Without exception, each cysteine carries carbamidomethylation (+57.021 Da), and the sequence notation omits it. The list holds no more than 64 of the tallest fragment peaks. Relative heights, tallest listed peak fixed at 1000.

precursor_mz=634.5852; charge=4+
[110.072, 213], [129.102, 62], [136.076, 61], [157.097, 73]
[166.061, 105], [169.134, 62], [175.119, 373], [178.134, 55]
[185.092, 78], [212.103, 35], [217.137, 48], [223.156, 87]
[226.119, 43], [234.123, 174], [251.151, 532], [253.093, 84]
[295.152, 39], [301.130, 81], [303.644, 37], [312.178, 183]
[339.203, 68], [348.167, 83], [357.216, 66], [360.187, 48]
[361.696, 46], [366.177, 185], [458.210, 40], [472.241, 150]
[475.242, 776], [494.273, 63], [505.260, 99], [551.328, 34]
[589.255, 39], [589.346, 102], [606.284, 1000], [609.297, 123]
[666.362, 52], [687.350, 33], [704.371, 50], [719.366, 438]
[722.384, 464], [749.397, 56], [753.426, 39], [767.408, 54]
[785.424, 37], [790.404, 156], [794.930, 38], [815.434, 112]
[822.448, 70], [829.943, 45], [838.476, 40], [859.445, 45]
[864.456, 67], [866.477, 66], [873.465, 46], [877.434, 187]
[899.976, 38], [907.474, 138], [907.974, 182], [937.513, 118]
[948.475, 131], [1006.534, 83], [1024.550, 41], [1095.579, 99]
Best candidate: LHDKLDPSPLRDTVASALMYHR
Estimated confidence: almost certain, 99%
PTMs: none
Molecular formula: C111H179N33O33S
Error: +2.1 ppm
Matched intensity: 79%
Backbone bonds with an ion: 13 of 21
Protein: Kelch-like protein 22 (KLHL22, Q53GT1)
Position in protein: 257-278
Organism: Homo sapiens
Order not fixed by the main ion series: L1-H2, L5-D6, P7-S8, P9-V14
Peaks accounted for: 606.284 -> y4; 475.242 -> y3; 251.151 -> b2; 722.384 -> b6; 719.366 -> y5; 175.119 -> y1; 110.072 -> immonium H; 877.434 -> y7; 366.177 -> b3; 312.178 -> y2; 907.974 -> y16 2+ 13C; 790.404 -> y6; 472.241 -> internal DKLD; 907.474 -> y16 2+; 948.475 -> y8; 815.434 -> y14 2+; 589.346 -> b5-H2O; 223.156 -> a2; 253.093 -> internal HD; 348.167 -> b3-H2O; 301.130 -> internal YH; 185.092 -> internal PS; 157.097 -> internal PS-CO; 864.456 -> b16-H2O 2+; 357.216 -> internal DKL; 494.273 -> b4; 136.076 -> immonium Y; 666.362 -> internal PSPLRD; 704.371 -> b6-H2O; 360.187 -> y5 2+; 873.465 -> b16 2+; 361.696 -> b6 2+; 829.943 -> b15 2+; 295.152 -> y2-NH3; 589.255 -> y4-NH3; 899.976 -> b17-H2O 2+; 785.424 -> b14-H2O 2+; 303.644 -> y4 2+; 551.328 -> internal PSPLR

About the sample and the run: The sample was obtained from Homo sapiens. The proteins were cleaved with trypsin. Fragmentation by HCD.